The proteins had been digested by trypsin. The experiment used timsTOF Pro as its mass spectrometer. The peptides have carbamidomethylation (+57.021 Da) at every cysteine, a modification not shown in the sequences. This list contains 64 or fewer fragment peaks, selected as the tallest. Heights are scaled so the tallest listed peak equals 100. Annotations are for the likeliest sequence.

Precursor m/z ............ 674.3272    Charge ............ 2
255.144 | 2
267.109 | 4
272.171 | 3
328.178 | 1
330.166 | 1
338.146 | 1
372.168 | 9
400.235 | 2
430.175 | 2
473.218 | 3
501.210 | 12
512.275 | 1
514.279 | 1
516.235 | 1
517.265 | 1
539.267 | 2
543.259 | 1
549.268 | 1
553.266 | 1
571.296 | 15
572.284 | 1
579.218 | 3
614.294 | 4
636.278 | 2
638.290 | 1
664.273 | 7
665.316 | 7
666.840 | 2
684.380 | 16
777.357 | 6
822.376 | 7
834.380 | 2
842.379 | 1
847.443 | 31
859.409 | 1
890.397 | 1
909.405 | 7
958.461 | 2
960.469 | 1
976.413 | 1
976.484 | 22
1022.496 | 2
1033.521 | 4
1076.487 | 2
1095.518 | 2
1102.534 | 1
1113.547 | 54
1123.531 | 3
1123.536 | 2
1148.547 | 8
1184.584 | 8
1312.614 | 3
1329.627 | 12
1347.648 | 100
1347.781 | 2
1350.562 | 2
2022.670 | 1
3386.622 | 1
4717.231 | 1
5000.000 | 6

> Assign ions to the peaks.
{"255.14": "y2-NH3+", "267.11": "internal HE", "272.17": "y2+", "338.15": "internal AHE", "372.17": "b3+", "400.24": "y3+", "430.18": "internal HEY", "473.22": "a4+", "501.21": "b4+", "514.28": "y4+", "543.26": "internal HEYL", "571.30": "y5+", "636.28": "a5+", "664.27": "b5+", "665.32": "precursor-H2O++", "684.38": "y6+", "777.36": "b6+", "834.38": "b7+", "847.44": "y7+", "976.48": "y8+", "1076.49": "b9+", "1113.55": "y9+", "1184.58": "y10+", "1347.65": "precursor+"}

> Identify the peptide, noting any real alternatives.
YAHEYLGNQPR, probability 99%

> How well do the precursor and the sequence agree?
Theory gives m/z 674.3257; the error is then +2.3 ppm.

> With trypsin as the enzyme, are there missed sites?
Zero.